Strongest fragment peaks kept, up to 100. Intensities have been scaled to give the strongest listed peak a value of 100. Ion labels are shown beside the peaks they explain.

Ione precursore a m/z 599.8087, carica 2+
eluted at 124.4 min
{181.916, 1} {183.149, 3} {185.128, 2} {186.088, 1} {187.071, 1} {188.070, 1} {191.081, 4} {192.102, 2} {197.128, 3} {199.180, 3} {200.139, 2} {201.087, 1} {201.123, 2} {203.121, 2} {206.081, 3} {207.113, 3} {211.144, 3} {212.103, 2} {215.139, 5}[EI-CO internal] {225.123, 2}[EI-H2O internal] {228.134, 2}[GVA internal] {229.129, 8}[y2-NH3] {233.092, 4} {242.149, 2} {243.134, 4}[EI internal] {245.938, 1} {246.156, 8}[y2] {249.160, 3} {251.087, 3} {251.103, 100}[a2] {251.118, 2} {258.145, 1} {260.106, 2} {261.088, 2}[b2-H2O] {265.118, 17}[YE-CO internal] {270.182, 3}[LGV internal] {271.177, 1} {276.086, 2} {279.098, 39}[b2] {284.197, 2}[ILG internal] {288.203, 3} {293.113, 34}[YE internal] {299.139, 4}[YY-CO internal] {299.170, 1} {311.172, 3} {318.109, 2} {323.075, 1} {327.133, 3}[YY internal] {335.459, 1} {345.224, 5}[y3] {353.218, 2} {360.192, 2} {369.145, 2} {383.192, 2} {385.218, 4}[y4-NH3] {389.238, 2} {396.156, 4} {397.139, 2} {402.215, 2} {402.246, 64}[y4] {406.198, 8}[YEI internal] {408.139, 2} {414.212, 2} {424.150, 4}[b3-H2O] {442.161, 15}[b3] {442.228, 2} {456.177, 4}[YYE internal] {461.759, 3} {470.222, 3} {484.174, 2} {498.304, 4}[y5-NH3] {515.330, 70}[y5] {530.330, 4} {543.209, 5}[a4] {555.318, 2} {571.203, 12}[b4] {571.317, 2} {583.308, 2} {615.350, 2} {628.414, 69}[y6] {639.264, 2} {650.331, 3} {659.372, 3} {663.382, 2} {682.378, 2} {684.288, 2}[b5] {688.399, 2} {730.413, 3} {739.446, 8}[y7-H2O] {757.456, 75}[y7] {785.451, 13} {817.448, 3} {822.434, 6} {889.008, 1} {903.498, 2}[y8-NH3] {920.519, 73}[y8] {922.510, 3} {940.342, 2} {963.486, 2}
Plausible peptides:
* DYYEILGVAR (confidence 0.99)
Formula: C55H83N13O17
Theoretical neutral mass: 1197.6030 Da
Error: -0.1 ppm
Intensity explained: 80%
Backbone bonds with an ion: 7 of 9
Order taken from the database: D1-Y2, A9-R10

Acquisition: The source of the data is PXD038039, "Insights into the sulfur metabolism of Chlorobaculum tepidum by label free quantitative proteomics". Sample source (organism): Chlorobaculum tepidum TLS. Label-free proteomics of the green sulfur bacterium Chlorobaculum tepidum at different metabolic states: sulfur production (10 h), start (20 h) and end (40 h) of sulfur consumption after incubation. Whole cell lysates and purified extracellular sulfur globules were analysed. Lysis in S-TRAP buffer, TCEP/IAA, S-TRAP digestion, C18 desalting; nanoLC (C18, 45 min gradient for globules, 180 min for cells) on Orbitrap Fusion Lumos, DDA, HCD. Sample details: material: whole cell lysate; time: 40 hours post incubation. Peptides were generated by digestion with trypsin. For these spectra the fragmentation method was HCD.